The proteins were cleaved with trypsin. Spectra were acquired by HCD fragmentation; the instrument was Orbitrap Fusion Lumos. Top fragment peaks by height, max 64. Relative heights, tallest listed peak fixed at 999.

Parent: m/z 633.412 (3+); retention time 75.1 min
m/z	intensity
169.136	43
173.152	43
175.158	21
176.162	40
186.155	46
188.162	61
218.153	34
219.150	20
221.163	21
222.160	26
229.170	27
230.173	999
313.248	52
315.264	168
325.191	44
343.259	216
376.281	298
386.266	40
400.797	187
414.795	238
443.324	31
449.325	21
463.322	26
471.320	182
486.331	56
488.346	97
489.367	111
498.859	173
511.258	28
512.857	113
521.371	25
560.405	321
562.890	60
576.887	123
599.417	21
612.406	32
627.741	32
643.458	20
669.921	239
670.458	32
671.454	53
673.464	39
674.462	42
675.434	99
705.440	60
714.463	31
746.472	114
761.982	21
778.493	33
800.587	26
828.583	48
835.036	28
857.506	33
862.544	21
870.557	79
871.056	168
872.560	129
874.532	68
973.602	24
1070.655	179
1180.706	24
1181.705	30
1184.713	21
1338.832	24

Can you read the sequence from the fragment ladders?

A precursor at m/z 633.412 with charge 3+ means a neutral mass of 1897.214 Da.

The y series is read from the C-terminus and starts from water plus a proton (19.018):
y1 376.281: +357.263 = K(+229.16)
y2 489.367: +113.086 = L/I
y3 560.405: +71.038 = A
y4 675.434: +115.029 = D
y5 746.472: +71.038 = A
y6 874.532: +128.060 = Q
y7 973.602: +99.070 = V
y8 1070.655: +97.053 = P
The whole peptide (MH+) lies 827.57 above the last y ion, matching a gap, left open

b series (read from the N-terminus; start 1.007, a proton):
b1 343.259: +342.252 = L/I with the terminal +229.16
b2 471.320: +128.061 = Q
b3 828.583: +357.263 = K(+229.16)
b? 1338.832: +510.249 = a gap, left open
Step from the last b ion to MH+ less water: 541.38 = a gap, left open

The assignment is [TMT6plex]-IQK[TMT6plex]PVQADALK[TMT6plex], and calculation gives its mass as 1897.197 Da. Caveat: nothing in these steps tells L from I.

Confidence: 0.99
Marked peaks: 230.173 -> intact tag, 560.405 -> y3, 376.281 -> y1, 669.921 -> b8 2+, 414.795 -> b3 2+, 343.259 -> b1, 471.320 -> b2, 1070.655 -> y8, 315.264 -> a1, 576.887 -> b6 2+, 746.472 -> y5, 512.857 -> b5 2+, 489.367 -> y2, 675.434 -> y4, 874.532 -> y6, 705.440 -> b9 2+, 486.331 -> internal QK[TMT6plex], 828.583 -> b3, 325.191 -> internal PVQ, 778.493 -> y10 2+, 857.506 -> y6-NH3, 627.741 -> p-NH3 3+, 612.406 -> b7 2+, 443.324 -> a2, 714.463 -> y9 2+, 511.258 -> internal PVQAD, 800.587 -> a3, 463.322 -> b4 2+, 973.602 -> y7, 1338.832 -> b8, 761.982 -> b10 2+